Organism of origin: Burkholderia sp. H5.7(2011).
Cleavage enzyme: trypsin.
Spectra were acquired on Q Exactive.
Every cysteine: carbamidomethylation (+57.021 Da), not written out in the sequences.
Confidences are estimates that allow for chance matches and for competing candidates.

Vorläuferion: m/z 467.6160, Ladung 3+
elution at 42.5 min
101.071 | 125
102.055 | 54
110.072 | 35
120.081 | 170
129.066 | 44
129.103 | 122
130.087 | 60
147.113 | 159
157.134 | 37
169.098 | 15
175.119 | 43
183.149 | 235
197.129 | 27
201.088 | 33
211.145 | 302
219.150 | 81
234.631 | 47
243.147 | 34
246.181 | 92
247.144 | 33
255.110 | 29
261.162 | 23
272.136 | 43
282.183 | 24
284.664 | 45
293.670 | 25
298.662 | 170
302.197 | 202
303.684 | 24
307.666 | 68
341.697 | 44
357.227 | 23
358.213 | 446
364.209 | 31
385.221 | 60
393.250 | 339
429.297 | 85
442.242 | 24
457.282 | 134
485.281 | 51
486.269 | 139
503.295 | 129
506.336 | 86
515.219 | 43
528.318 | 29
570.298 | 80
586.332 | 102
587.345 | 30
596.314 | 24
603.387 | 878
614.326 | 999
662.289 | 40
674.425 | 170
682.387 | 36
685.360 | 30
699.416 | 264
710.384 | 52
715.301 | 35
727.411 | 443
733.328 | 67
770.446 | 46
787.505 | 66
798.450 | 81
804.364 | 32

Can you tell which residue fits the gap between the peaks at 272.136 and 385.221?
The gap amounts to 113.085; the matching residue is leucine or isoleucine (L/I) at residue mass 113.084.

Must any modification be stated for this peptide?
No, none to report.

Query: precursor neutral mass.
A neutral mass of 1399.826 Da follows from (m/z − 1.00728) × 3.

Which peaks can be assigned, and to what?
- immonium Q, 101.071
- immonium F, 120.081
- y1-H2O, 129.103
- y1-NH3, 130.087
- y1, 147.113
- AP internal, 169.098
- PI-CO internal, 183.149
- y3 2+, 197.129
- PI internal, 211.145
- FV-CO internal, 219.150
- b4-H2O 2+, 234.631
- y2, 246.181
- FV internal, 247.144
- b2-NH3, 255.110
- IF internal, 261.162
- b2, 272.136
- LAP internal, 282.183
- b5-H2O 2+, 298.662
- y5 2+, 302.197
- b5 2+, 307.666
- a3, 357.227
- PIF internal, 358.213
- b6 2+, 364.209
- b3, 385.221
- y3, 393.250
- PIFV internal, 457.282
- b4, 486.269
- y4, 506.336
- a5, 586.332
- b5-H2O, 596.314
- y5, 603.387
- b5, 614.326
- y6, 674.425
- a6, 699.416
- b6-NH3, 710.384
- b6, 727.411
- y7, 787.505
- b7, 798.450

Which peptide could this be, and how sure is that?
DRLTQLAPIFVK (confidence 99%)

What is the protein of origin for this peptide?
Glutathione S-transferase (sspA_2, A0A081V0P2, Burkholderia cepacia), residues 129 to 140.

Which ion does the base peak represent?
The ion b5 gives the peak at m/z 614.326; it corresponds to the first 5 residues (DRLTQ), charge 1+.

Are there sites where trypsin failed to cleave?
The sequence shows 1: after R2.

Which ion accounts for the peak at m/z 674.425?
The m/z 674.425 peak is y6, meaning the last 6 residues (APIFVK), charge 1+.